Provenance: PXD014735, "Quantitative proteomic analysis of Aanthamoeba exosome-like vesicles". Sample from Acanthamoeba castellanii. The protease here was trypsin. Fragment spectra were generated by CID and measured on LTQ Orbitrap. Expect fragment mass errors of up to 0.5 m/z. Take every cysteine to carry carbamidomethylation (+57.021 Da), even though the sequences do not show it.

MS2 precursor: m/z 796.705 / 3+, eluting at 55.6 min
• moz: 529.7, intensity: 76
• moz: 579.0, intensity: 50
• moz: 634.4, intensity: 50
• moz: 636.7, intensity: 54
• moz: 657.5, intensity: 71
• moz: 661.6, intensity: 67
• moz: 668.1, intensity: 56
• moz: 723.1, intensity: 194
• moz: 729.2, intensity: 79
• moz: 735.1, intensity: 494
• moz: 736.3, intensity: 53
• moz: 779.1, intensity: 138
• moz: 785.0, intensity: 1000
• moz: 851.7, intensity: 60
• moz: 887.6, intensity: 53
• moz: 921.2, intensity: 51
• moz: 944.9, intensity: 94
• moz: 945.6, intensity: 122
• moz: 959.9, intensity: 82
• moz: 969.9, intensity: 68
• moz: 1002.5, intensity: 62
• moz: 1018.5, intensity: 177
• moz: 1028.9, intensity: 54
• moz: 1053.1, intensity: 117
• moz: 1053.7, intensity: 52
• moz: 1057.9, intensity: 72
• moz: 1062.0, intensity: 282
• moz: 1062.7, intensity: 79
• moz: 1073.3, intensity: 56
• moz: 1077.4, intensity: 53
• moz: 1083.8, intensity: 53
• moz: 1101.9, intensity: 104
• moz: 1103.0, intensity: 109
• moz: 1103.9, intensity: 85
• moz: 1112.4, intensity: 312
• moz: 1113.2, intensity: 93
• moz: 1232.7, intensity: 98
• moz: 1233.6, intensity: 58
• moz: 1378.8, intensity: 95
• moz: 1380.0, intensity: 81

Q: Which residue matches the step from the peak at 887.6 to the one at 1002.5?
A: The residue mass of aspartate (D) is 115.0, which matches the gap of 114.9.

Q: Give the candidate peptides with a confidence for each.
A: ADPVVDHLPLVDDDDDRFSTF
Assignment confidence: 0.99

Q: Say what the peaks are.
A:
mz,ion
657.5,y5
887.6,y7
1002.5,y8
1232.7,y10
723.1,y12^2+
1101.9,y19^2+
735.1,y19^3+
1057.9,b10
529.7,b10^2+
579.0,b11^2+
1018.5,b18^2+
1112.4,b20^2+
944.9,b17^2+ or b9
1233.6,y10 13C

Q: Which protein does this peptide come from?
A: Acyloxyacyl hydrolase (ACA1_113860, L8H4D7), residues 149 to 169.

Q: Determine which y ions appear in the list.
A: y5, y7, y8, y10, y12 and y19.

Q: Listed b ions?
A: b10, b11, b18 and b20.